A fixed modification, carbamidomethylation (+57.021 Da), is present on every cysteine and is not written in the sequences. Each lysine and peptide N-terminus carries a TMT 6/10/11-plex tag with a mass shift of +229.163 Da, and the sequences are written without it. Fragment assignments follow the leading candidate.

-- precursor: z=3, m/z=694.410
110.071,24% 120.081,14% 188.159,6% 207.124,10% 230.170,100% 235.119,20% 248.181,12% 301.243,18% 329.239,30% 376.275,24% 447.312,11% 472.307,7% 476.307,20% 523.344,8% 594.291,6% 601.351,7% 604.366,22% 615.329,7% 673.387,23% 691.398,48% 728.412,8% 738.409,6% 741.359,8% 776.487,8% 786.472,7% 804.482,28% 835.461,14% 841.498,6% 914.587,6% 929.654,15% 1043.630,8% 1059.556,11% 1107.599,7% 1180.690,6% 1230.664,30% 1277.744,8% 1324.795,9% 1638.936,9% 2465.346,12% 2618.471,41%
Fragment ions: y(6) at 914.587 | y(7) at 1043.630 | y(8) at 1180.690 | y(9) at 1277.744 | b(1) at 329.239 | b(2) at 476.307 | b(3) at 604.366 | b(4) at 691.398 | b(5) at 804.482 | b(10) at 1638.936 | b(4)-H2O at 673.387 | b(5)-H2O at 786.472 | a(1) at 301.243 | a(5) at 776.487 | PH-CO internal at 207.124 | PH internal at 235.119 | NK internal at 472.307 | ENK internal at 601.351 | HENK internal at 738.409 | PHENK internal at 835.461 | imm(H) at 110.071 | imm(F) at 120.081 | cleaved tag at 230.170
Call: VFQSLPHENKPLTL 99%
Modified residues: only the fixed ones; Monoisotopic mass: 2080.2087 Da; Matched intensity: 67%; Backbone bonds with an ion: 9 of 13; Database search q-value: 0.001; From protein: Cystatin-B (CSTB, P04080); Taxon: Homo sapiens; Precursor neutral mass: 2080.208 Da; Order not fixed by the main ion series: N9-K10, P11-L14

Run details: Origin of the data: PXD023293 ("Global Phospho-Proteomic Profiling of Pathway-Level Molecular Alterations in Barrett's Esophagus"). The sample was sourced from Homo sapiens. Conditions of this sample: material: esophageal biopsy; multiplexed: Barrett's esophagus, paired adjacent normal and non-Barrett's control biopsies. The digestion used trypsin. Data were collected on Q Exactive HF-X. Peaks come from MaxQuant's processed lists, in which most multiply charged fragments are given as 1+.